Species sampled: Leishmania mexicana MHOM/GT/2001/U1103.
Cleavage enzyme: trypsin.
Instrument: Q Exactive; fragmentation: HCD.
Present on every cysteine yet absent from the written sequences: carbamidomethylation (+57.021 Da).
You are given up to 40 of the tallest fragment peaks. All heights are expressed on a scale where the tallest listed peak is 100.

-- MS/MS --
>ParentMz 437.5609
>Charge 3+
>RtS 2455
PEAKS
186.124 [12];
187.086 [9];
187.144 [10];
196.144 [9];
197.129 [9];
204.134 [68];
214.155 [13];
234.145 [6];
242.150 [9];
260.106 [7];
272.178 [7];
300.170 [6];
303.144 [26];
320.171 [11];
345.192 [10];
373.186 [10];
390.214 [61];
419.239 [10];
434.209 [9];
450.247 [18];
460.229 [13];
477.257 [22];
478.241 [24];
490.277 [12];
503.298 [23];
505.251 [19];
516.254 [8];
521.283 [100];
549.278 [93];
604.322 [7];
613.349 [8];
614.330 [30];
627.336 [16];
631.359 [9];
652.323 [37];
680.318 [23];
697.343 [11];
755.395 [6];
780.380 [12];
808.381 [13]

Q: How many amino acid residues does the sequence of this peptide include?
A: 11 residues.

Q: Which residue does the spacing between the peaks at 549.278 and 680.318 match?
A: The match is methionine (M): gap 131.040, residue mass 131.040.

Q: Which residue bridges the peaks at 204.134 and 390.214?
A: The peaks are 186.080 apart, matching tryptophan (W) with residue mass 186.079.

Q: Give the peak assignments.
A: 204.134 y_2 +GK; 390.214 y_3 +W; 503.298 y_4 +L; 631.359 y_5 +Q; 320.171 b_2 +YR; 478.241 b_4 +GT; 549.278 b_5 +A; 680.318 b_6 +M; 808.381 b_7 +Q; 186.124 y_2-18; 373.186 y_3-17; 614.330 y_5-17; 303.144 b_2-17; 460.229 b_4-18; 450.247 a_4; 521.283 a_5; 652.323 a_6; 780.380 a_7; 214.155 int QL-28; 242.150 int QL; 260.106 int MQ; 272.178 int LW-28; 300.170 int LW

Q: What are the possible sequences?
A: YRGTAMQLWGK (high, 99%)

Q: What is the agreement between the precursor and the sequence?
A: We calculate m/z 437.5607, so the error is +0.6 ppm.

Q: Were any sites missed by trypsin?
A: The enzyme failed to cut after R2, giving a count of 1.

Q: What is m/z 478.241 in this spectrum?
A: The identity of the m/z 478.241 peak is b_4: the first 4 residues (YRGT), charge 1+.